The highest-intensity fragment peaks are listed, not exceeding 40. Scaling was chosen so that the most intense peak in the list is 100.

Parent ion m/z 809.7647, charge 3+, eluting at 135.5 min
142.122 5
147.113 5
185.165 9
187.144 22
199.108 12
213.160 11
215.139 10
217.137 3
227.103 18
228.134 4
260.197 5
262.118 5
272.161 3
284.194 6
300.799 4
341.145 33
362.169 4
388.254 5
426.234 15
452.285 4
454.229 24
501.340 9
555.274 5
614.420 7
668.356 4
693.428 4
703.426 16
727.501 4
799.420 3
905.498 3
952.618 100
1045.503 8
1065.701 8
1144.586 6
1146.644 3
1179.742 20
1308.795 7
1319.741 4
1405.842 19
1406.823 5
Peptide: IVAFGQWAGVAGMINILHGM[Oxidation]GLR (possible, 50%); else IVAFGQWAGVAGM[Oxidation]INILHGMGLR (unlikely, 5%)
These differ only in where the modification sits.
Ions assigned for the leading candidate: {"b(2)+": 213.160, "a(2)+": 185.165, "b(3)+": 284.194, "y(7)+": 799.420}

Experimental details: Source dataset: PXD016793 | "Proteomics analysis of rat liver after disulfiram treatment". Source species: Rattus norvegicus. Conditions of this sample: strain: Sprague-Dawley; material: liver; treatment: disulfiram; dose: 100 mg/kg body weight; medium: standard diet; time: 12 weeks. Cleaved with trypsin. Mass spectrometer: Q Exactive. Fragmentation method: HCD.